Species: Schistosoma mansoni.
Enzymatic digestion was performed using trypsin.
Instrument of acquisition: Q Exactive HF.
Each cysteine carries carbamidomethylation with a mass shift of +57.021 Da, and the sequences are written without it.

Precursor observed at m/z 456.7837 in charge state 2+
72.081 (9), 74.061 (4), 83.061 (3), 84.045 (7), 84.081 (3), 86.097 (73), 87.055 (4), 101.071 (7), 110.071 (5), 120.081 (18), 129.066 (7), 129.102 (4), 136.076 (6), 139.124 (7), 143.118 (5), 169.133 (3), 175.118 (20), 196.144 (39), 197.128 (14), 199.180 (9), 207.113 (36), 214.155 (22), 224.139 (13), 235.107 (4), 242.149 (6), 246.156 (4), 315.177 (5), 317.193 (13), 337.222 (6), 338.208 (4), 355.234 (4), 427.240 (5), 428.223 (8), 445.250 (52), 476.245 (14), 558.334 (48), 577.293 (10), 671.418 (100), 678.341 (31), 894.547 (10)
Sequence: QILIQAAR
ID confidence: very strong
PTMs: none | Share of listed intensity explained: 61% | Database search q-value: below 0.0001 | Protein: S-methyl-5'-thioadenosine phosphorylase (I0B503) | Residues: 144-151 | Observed mass: 911.553 Da
What each peak is: immonium Q-NH3 84.045, immonium L/I 86.097, a1 101.071, y1 175.118, a2 214.155, b2-H2O 224.139, b2 242.149, y2 246.156, y3 317.193, b3-H2O 337.222, b3-NH3 338.208, b3 355.234, y4-H2O 427.240, y4-NH3 428.223, y4 445.250, y5 558.334, y6 671.418